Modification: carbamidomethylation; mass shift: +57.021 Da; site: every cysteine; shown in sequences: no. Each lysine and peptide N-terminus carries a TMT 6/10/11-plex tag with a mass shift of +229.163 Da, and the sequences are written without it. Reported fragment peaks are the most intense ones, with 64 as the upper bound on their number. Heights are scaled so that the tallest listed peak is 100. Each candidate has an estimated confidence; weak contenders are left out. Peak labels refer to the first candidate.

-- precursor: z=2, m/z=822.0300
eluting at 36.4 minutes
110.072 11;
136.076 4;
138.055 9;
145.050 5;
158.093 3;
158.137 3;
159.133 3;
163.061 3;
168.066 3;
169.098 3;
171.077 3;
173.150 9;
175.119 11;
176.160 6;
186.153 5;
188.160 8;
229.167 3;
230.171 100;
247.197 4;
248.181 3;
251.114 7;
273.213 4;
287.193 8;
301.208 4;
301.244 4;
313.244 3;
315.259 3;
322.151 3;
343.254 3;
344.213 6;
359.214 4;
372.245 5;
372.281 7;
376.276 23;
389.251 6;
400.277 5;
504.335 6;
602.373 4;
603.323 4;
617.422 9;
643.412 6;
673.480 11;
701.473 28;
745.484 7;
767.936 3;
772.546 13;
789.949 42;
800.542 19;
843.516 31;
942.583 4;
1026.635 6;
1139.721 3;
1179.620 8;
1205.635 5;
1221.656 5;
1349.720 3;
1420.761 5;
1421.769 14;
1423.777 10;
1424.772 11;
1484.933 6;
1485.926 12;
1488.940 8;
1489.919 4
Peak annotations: y1 +K 376.28, y2 +Q 504.34, y3 +L 617.42, y5 +PE 843.52, y6 +V 942.58, b1 +N 344.21, b2 +K 701.47, b3 +V 800.54, b5 +PE 1026.64, b6 +L 1139.72, a2 673.48, a3 772.55, tag ion 230.17
Top hit: NKVPELQK (99%)
PTMs: only the fixed ones
Molecular formula: C66[13C]12H134N15[15N]3O19
Precursor error: +4.1 ppm
Cleavages seen: 6 of 7
Protein match: Cytochrome c oxidase subunit 7A2-like, mitochondrial (Cox7a2l, Q61387)
Protein positions: 57-64

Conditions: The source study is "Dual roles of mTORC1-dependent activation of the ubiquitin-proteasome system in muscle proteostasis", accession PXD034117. The sample analysed here came from Mus musculus. Recorded for this sample: material: skeletal muscle. The peptides come from proteins digested with trypsin. The instrument used was Q Exactive HF.